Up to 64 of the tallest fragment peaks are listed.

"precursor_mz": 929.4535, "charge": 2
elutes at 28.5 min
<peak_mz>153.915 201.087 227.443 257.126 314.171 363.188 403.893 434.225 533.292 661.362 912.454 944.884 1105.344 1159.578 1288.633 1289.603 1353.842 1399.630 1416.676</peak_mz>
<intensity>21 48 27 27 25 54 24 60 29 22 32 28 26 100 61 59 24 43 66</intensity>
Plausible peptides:
1. EALQQEGGQQQQVASEK | 99%
Modified residues: none | Backbone bonds with an ion: 8 of 16 | Taxon: Rattus norvegicus | Precursor neutral mass: 1856.892 Da
Peak assignments:
b2 201.087
internal QQ 257.126
b3 314.171
y3 363.188
y4 434.225
y5 533.292
y6 661.362
y11 1159.578
y13 1416.676

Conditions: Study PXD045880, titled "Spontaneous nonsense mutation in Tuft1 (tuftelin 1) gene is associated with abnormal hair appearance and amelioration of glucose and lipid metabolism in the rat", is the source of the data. The sample originates from Rattus norvegicus. Sample details: strain: BXH6 recombinant inbred; material: liver; genotype: Tuft1 nonsense mutant. Enzyme used for proteolysis: trypsin. The measurements used Orbitrap Exploris 480 as the mass spectrometer and HCD for fragmentation.